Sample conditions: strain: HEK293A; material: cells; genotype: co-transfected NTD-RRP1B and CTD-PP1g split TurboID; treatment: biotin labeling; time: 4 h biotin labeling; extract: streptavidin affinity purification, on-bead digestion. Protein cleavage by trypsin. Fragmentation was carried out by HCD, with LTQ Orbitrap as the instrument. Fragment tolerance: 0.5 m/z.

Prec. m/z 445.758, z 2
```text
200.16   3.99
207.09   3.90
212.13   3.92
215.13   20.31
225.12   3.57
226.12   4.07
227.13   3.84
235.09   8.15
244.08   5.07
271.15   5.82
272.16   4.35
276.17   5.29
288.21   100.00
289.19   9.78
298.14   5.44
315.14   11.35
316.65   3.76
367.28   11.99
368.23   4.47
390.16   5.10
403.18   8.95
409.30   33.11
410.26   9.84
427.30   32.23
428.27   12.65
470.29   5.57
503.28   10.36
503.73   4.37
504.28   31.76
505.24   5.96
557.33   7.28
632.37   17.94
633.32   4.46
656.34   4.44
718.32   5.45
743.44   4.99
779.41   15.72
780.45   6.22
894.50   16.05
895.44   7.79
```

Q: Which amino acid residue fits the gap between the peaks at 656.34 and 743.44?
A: Observed 87.10, residue mass 87.03, matched to serine (S).

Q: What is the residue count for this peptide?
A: Its length is 8 residues.

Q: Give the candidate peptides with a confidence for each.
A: FSVSPVVR (confidence 0.90) / FQDLVLR (confidence 0.10)
More than one peptide fits the precursor and some of the fragments.

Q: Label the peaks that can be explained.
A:
- 470.29: y4
- 557.33: y5
- 656.34: y6
- 743.44: y7
- 235.09: b2
- 403.18: b4-H2O
- 207.09: a2

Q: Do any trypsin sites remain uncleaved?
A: None were missed.

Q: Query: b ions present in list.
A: b2.